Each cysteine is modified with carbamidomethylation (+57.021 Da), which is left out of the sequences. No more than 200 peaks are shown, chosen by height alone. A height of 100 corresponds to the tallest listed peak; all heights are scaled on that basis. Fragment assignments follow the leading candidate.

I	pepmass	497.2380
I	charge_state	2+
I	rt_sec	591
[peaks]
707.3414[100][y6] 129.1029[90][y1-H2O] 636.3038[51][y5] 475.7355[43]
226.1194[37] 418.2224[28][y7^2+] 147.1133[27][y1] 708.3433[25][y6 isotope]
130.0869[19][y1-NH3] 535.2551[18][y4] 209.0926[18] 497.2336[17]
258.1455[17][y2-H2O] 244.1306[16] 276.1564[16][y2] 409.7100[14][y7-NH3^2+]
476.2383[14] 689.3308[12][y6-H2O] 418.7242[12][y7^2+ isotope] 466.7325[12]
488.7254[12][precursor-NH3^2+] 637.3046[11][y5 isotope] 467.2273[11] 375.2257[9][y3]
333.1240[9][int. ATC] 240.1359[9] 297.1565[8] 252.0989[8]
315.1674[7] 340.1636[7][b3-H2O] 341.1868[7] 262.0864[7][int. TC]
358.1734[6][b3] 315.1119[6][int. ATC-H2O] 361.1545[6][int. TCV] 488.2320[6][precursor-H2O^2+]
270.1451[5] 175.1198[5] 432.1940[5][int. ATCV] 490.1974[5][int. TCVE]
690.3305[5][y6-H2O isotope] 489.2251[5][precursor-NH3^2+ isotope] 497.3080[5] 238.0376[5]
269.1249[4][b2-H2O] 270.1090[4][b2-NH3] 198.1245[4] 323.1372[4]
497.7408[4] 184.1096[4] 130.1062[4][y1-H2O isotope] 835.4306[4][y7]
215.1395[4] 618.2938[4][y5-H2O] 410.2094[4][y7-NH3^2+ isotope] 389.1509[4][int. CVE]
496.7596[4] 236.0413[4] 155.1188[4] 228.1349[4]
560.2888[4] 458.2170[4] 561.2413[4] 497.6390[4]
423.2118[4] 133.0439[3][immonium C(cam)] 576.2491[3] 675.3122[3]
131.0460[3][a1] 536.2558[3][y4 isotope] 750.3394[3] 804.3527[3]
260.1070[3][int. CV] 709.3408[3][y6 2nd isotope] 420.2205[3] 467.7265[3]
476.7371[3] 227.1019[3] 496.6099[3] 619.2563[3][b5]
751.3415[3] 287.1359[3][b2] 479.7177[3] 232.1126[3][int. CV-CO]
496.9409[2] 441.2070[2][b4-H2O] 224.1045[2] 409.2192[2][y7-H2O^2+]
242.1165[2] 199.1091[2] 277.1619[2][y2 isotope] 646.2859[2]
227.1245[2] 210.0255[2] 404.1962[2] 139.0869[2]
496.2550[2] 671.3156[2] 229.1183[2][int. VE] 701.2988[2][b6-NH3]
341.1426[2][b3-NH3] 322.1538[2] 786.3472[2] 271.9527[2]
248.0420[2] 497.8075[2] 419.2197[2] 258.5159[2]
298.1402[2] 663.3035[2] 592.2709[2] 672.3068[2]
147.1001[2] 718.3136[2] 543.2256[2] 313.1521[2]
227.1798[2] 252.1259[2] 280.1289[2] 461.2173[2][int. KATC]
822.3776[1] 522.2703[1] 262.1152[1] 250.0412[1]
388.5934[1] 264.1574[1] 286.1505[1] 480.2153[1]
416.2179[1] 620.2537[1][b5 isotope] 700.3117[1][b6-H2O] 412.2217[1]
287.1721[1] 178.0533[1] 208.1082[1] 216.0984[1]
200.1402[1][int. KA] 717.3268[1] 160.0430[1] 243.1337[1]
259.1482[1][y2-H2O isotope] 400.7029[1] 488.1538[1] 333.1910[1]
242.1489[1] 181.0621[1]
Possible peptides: {"[+43.0058]-DKATCVEK": 0.90}
Molecular formula: C39H68N12O16S
Matched intensity: 60%
Bonds covered: 7 of 7
Protein match: Serotransferrin (TF, Q29443)
Location: 618-625
Measured neutral mass: 992.461 Da
Order taken from the database: none

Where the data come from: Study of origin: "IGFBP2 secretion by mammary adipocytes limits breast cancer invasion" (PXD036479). Biological source: Homo sapiens. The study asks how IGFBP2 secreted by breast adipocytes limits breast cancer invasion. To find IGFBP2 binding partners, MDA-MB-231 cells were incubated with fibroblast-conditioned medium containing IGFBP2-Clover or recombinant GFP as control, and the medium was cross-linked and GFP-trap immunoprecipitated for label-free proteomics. The sample: material: conditioned medium; extract: GFP-trap immunoprecipitation after DTBP cross-linking. Digestion was done with trypsin. Instrument: Q Exactive HF; fragmentation: HCD.